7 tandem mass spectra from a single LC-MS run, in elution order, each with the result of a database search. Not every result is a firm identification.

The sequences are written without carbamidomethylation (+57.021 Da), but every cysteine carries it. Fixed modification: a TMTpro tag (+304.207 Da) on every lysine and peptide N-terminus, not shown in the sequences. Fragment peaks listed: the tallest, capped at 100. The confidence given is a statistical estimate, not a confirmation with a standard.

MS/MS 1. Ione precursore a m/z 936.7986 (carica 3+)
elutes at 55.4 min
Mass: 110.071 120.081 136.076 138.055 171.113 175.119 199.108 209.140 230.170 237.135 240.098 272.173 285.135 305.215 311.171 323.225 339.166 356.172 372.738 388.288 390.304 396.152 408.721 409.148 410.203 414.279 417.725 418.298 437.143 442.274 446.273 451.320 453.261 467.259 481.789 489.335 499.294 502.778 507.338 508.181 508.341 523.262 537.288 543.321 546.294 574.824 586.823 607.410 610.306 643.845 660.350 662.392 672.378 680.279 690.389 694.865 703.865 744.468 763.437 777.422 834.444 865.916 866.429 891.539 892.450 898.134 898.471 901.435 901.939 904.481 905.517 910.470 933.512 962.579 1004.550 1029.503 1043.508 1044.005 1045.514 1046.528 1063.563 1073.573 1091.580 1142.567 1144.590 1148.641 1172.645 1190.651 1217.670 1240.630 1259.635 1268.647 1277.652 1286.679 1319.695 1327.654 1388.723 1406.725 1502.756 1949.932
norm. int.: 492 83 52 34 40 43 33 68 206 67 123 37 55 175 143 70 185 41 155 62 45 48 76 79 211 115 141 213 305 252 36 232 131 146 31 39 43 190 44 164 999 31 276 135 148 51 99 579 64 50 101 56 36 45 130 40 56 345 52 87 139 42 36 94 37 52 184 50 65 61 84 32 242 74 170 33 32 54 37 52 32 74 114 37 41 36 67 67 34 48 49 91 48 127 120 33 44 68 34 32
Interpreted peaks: 451.320 y1, 508.341 y2, 607.410 y3, 744.468 y4, 372.738 y4²⁺, 891.539 y5, 446.273 y5²⁺, 962.579 y6, 481.789 y6²⁺, 1148.641 y8, 574.824 y8²⁺, 442.274 b1, 543.321 b2, 690.389 b3, 777.422 b4, 834.444 b5, 417.725 b5²⁺, 933.512 b6, 467.259 b6²⁺, 1004.550 b7, 502.778 b7²⁺, 1091.580 b8, 546.294 b8²⁺, 1190.651 b9, 1319.695 b10, 660.350 b10²⁺, 1406.725 b11, 703.865 b11²⁺, 1217.670 y9-H3PO4, 672.378 b3-H2O, 408.721 b5-H2O²⁺, 1073.573 b8-H2O, 537.288 b8-H2O²⁺, 1172.645 b9-H2O, 586.823 b9-H2O²⁺, 1388.723 b11-H2O, 694.865 b11-H2O²⁺, 414.279 a1, 662.392 a3, 905.517 a6, 171.113 int VA, 209.140 int HV-CO, 237.135 int HV, 285.135 int FH, 356.172 int AFH, 110.071 Imm-H, 120.081 Imm-F, 305.215 intact tag
Peptide call: HTFSGVASVESSS[+79.9663]GEAFHVGK
Confidence: medium
Lower-ranked matches: HTFSGVASVESS[+79.9663]SGEAFHVGK (very low)
Same sequence; the site is what is uncertain.
Species: Bos taurus

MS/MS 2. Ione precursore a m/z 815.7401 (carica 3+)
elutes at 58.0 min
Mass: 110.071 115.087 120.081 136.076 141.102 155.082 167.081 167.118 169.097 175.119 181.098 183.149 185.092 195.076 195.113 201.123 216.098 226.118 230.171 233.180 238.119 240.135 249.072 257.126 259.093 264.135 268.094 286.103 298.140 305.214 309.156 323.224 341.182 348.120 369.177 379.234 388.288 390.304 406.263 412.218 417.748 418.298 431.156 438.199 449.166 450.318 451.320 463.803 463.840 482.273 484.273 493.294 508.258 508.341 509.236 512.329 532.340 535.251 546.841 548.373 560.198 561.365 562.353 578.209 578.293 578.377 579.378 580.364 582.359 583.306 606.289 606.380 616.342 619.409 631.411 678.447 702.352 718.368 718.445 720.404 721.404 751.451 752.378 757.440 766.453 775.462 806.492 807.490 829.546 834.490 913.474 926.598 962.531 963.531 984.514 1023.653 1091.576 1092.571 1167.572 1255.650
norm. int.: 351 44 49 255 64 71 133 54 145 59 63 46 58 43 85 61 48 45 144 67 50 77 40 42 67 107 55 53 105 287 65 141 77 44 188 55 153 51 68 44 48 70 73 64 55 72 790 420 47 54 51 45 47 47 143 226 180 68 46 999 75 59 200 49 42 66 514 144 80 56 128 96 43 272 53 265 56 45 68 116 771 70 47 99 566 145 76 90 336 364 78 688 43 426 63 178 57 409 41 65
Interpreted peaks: 451.320 y1, 579.378 y2, 678.447 y3, 807.490 y4, 406.263 b1, 493.294 b2, 606.380 b3, 721.404 b4, 834.490 b5, 963.531 b6, 1092.571 b7, 561.365 y2-H2O, 562.353 y2-NH3, 806.492 a5, 136.076 Imm-Y, 305.214 intact tag
Peptide call: TSLDIEEYS[+79.9663]DTEVQK
Confidence: low
Lower-ranked matches: TSLDIEEYSDT[+79.9663]EVQK (low)
Same sequence; the site is what is uncertain.
Species: Homo sapiens

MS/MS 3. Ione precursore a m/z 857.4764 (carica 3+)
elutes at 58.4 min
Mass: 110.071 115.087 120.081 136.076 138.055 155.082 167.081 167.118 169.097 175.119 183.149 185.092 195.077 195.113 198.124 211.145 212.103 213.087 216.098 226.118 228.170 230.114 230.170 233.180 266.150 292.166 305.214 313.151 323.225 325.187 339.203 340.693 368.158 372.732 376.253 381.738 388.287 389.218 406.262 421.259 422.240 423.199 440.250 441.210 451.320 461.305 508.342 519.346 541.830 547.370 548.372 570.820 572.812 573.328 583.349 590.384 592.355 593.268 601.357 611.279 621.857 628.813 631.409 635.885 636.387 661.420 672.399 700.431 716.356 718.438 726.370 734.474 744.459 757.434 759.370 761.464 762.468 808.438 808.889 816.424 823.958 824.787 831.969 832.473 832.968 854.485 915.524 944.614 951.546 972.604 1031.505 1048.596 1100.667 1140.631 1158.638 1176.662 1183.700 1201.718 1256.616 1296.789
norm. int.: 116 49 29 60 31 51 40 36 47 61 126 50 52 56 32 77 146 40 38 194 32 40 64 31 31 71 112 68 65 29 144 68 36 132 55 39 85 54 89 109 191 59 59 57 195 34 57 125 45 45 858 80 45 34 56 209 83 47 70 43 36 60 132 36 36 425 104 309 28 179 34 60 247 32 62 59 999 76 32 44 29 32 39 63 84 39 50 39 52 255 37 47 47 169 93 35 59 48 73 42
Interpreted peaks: 451.320 y1, 548.372 y2, 816.424 y4, 1031.505 y6, 1256.616 y8, 628.813 y8²⁺, 406.262 b1, 519.346 b2, 590.384 b3, 661.420 b4, 762.468 b5, 972.604 b7, 1100.667 b8, 1201.718 b9, 631.409 y3-H3PO4, 718.438 y4-H3PO4, 1158.638 y8-H3PO4, 744.459 b5-H2O, 1183.700 b9-H2O, 1296.789 b10-H2O, 734.474 a5, 944.614 a7, 183.149 int PI-CO, 198.124 int PQ-CO, 211.145 int PI, 212.103 int QT-H2O, 216.098 int QS, 226.118 int PQ, 230.114 int QT, 313.151 int PQS, 339.203 int PIQ, 440.250 int TPIQ, 441.210 int PQSQ, 305.214 intact tag
Peptide call: TIAATPIQTLPQSQST[+79.9663]PK
Confidence: fairly high
Bonds covered: 13 of 17; Species: Homo sapiens; Order not shown by the fragments: P6-I7, P11-Q12, S13-Q14, S15-T16

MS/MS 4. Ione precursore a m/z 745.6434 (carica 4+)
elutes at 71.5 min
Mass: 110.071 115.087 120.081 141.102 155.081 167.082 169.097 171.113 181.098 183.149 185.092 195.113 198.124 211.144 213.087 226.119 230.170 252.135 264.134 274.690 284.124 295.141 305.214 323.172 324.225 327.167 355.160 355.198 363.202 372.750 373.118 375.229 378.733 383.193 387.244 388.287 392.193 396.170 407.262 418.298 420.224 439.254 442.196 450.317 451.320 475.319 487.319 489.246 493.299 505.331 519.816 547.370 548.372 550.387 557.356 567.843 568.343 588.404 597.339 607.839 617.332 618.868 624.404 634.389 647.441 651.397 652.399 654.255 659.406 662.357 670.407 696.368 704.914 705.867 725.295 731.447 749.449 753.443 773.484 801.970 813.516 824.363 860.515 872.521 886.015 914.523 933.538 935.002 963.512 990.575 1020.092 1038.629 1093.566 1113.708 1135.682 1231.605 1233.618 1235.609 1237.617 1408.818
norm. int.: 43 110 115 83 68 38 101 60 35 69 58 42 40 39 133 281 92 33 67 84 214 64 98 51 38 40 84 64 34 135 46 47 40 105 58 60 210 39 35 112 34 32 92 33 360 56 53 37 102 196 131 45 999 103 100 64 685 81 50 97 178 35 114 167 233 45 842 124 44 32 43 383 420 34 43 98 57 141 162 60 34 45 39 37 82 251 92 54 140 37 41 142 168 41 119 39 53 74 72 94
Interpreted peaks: 451.320 y1, 550.387 y2, 647.441 y3, 324.225 y3²⁺, 372.750 y4²⁺, 617.332 y9²⁺, 418.298 b1, 505.331 b2, 652.399 b3, 749.449 b4, 933.538 b6, 1093.566 b7, 813.516 y5-H3PO4, 407.262 y5-H3PO4²⁺, 1038.629 y8-H3PO4, 519.816 y8-H3PO4²⁺, 1135.682 y9-H3PO4, 568.343 y9-H3PO4²⁺, 618.868 y10-H3PO4²⁺, 935.002 y16-H2O²⁺, 487.319 b2-H2O, 634.389 b3-H2O, 731.447 b4-H2O, 624.404 a3, 226.119 int PGA, 252.135 int PPG, 284.124 int PDA, 323.172 int PPGA, 373.118 int CPD, 383.193 int PDAV, 654.255 int PPSCPD, 120.081 Imm-F, 305.214 intact tag
Peptide call: ISFPPSCPDAVVATPPGAS[+79.9663]PPVK
Confidence: high
Bonds covered: 11 of 22; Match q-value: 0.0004; Species: Homo sapiens; Order not shown by the fragments: P5-S6, P8-T14, P15-S19

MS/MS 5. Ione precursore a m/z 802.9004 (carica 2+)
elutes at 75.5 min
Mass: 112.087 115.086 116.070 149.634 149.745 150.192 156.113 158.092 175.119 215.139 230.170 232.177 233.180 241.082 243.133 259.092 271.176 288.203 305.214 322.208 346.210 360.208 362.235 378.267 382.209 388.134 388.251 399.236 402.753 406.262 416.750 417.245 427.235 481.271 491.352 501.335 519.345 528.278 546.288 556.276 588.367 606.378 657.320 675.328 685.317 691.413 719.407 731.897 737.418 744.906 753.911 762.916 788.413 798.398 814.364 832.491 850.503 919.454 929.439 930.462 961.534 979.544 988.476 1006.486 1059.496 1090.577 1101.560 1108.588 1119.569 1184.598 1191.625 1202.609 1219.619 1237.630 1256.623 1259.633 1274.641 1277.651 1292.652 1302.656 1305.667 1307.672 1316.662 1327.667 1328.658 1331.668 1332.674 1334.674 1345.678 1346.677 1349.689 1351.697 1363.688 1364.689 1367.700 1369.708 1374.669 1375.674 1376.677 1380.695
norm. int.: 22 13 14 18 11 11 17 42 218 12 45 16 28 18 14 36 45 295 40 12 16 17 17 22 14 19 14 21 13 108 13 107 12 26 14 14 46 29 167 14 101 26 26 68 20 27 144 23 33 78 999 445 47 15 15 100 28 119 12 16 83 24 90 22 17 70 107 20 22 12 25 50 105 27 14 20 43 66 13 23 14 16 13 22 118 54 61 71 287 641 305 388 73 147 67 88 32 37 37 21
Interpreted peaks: 175.119 y1, 288.203 y2, 417.245 y3, 546.288 y4, 675.328 y5, 788.413 y6, 919.454 y7, 406.262 b1, 519.345 b2, 930.462 b5, 158.092 y1-NH3, 271.176 y2-NH3, 399.236 y3-H2O, 528.278 y4-H2O, 657.320 y5-H2O, 988.476 y8-H3PO4, 1101.560 y9-H3PO4, 501.335 b2-H2O, 588.367 b3-H3PO4, 719.407 b4-H3PO4, 832.491 b5-H3PO4, 961.534 b6-H3PO4, 1090.577 b7-H3PO4, 1219.619 b8-H3PO4, 378.267 a1, 491.352 a2, 753.911 precursor-H3PO4²⁺, 215.139 int IE-CO, 241.082 int EE-H2O, 243.133 int IE, 259.092 int EE, 388.134 int EEE, 112.087 Imm-R-NH3, 305.214 intact tag
Peptide call: TLS[+79.9663]MIEEEIR
Confidence: high
Bonds covered: 9 of 9; Species: Homo sapiens; Order not shown by the fragments: none

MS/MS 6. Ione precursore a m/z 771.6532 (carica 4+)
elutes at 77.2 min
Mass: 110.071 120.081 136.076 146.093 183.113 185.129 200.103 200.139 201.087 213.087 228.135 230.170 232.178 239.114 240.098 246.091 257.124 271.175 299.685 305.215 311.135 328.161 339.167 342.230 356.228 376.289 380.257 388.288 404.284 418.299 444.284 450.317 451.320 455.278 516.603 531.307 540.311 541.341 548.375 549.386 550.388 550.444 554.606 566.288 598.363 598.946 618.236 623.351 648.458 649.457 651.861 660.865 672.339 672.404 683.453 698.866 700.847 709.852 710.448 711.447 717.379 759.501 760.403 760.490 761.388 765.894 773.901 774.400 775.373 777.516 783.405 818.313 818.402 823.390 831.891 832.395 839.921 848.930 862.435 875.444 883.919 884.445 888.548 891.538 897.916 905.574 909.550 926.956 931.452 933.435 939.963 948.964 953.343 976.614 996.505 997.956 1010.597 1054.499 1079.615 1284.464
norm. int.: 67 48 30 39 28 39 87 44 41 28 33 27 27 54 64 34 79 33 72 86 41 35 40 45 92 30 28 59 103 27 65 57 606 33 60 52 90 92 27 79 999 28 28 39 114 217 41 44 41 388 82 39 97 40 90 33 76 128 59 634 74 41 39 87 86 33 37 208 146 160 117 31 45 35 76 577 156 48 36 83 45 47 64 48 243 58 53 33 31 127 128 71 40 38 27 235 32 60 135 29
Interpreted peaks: 451.320 y1, 550.388 y2, 649.457 y3, 777.516 y4, 905.574 y5, 976.614 y6, 404.284 b1, 541.341 b2, 271.175 b2²⁺, 598.363 b3, 299.685 b3²⁺, 711.447 b4, 356.228 b4²⁺, 909.550 b6, 455.278 b6²⁺, 1010.597 b7, 709.852 b11²⁺, 775.373 b12²⁺, 832.395 b13²⁺, 897.916 b14²⁺, 933.435 b15²⁺, 997.956 b16²⁺, 1054.499 b17²⁺, 759.501 y4-H2O, 760.490 y4-NH3, 888.548 y5-NH3, 891.538 b6-H2O, 1079.615 b8-H3PO4, 540.311 b8-H3PO4²⁺, 672.339 b10-H2O²⁺, 660.865 b11-H3PO4²⁺, 700.847 b11-H2O²⁺, 783.405 b13-H3PO4²⁺, 823.390 b13-H2O²⁺, 848.930 b14-H3PO4²⁺, 884.445 b15-H3PO4²⁺, 948.964 b16-H3PO4²⁺, 376.289 a1, 683.453 a4, 185.129 int LA, 200.103 int AQ, 200.139 int QV-CO, 201.087 int AE, 228.135 int QV, 246.091 int MN, 257.124 int QQ, 328.161 int AQQ, 618.236 int PSGMNM, 110.071 Imm-H, 305.215 intact tag
Peptide call: VHGLPTTS[+79.9663]PSGMNMAELAQQVVK
Confidence: high
Bonds covered: 18 of 22; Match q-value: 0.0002; Species: Homo sapiens; Order not shown by the fragments: P5-T6, S8-G11

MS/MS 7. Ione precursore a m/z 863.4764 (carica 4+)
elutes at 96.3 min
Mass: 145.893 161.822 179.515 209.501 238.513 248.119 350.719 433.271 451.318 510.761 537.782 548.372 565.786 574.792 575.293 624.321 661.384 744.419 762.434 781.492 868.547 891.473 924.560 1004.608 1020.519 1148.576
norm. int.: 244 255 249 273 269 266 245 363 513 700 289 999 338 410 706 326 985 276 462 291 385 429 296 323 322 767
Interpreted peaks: 451.318 y1, 548.372 y2, 433.271 b1, 661.384 b3, 762.434 b4, 891.473 b5, 1020.519 b6, 1148.576 b8, 781.492 y9-H3PO4²⁺, 744.419 b4-H2O
Peptide call: QVETEEAGVVTTATASVNLKVS[+79.9663]PK
Confidence: medium
Lower-ranked matches: QVETEEAGVVTTATAS[+79.9663]VNLKVSPK (very low)
Same sequence; the site is what is uncertain.
Species: Homo sapiens

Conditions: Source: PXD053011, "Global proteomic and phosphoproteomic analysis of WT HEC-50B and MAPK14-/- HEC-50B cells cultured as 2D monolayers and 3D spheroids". Organism(s): Homo sapiens. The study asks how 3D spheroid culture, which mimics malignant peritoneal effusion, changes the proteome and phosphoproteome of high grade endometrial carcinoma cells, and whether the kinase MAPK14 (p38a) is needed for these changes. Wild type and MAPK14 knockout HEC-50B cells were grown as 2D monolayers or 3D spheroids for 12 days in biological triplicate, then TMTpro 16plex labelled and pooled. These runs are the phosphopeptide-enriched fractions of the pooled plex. Sample conditions: strain: HEC-50B; material: cells; time: 12 days culture; extract: phosphopeptides (Fe-NTA enrichment); mixed conditions: wild type and MAPK14 knockout, 2D monolayer and 3D spheroid; fraction: 1. Digestion enzyme: trypsin. Spectra from Orbitrap Exploris 480, fragmentation method HCD.